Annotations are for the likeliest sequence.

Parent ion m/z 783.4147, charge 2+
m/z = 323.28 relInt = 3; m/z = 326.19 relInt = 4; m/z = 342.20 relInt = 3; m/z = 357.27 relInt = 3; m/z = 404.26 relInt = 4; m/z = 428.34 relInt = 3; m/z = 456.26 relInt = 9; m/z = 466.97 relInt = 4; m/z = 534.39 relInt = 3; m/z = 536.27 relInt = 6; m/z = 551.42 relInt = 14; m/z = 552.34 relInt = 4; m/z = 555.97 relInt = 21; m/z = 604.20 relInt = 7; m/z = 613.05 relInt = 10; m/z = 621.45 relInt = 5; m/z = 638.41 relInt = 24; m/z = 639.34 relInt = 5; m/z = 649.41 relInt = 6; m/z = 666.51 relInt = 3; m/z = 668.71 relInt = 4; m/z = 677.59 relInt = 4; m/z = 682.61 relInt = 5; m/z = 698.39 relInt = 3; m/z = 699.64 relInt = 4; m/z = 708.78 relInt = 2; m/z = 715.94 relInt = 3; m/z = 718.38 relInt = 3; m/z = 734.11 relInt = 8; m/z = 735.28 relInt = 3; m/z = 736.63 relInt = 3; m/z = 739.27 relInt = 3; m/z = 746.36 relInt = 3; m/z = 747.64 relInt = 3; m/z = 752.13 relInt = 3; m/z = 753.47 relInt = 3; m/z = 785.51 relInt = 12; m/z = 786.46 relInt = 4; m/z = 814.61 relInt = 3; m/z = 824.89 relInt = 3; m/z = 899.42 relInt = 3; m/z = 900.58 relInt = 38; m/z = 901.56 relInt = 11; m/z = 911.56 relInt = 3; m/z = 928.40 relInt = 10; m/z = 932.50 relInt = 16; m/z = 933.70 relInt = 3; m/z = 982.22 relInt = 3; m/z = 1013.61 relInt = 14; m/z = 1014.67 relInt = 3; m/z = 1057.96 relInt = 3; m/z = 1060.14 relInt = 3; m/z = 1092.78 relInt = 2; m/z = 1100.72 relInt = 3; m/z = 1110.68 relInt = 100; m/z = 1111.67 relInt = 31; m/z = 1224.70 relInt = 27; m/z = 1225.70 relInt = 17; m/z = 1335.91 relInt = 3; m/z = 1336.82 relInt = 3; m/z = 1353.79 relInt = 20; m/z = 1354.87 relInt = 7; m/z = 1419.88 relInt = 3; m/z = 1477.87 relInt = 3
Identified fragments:
mz,ion
404.26,y4
551.42,y5
638.41,y6
785.51,y7
900.58,y8
1013.61,y9
1110.68,y10
555.97,y10^2
1224.70,y11
613.05,y11^2
1353.79,y12
677.59,y12^2
734.11,y13^2
342.20,b3
456.26,b4
666.51,b6
928.40,b8
1419.88,b13
534.39,y5-NH3
621.45,y6-NH3
536.27,b5-NH3
649.41,b6-NH3
911.56,b8-NH3
428.34,a4
753.47,a7
552.34,y5 isotope
639.34,y6 isotope
786.46,y7 isotope
901.56,y8 isotope
1014.67,y9 isotope
1111.67,y10 isotope
1225.70,y11 isotope
1354.87,y12 isotope
Peptide: VLENPLDFSFSGLK
Confidence: 0.99
Other possibilities: n/a
Precursor mass error: +0.7 ppm; Matched intensity: 80%; Cleavages seen: 11 of 13; Organism: Mesomycoplasma hyopneumoniae

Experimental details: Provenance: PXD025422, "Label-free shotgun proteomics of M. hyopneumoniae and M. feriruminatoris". The study's record names Mesomycoplasma hyopneumoniae 232 and Mycoplasma feriruminatoris. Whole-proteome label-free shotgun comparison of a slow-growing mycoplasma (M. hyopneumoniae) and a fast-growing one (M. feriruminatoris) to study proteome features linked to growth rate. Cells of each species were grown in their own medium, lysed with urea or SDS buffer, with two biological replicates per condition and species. Sample conditions: strain: 232; material: cells; medium: Hayflick medium without glucose with 0.5% sodium pyruvate; time: 48 h growth. Protein digestion was performed with trypsin. How were the spectra acquired? On LTQ Orbitrap Velos, using CID. Fragment m/z values are accurate only to about 0.5.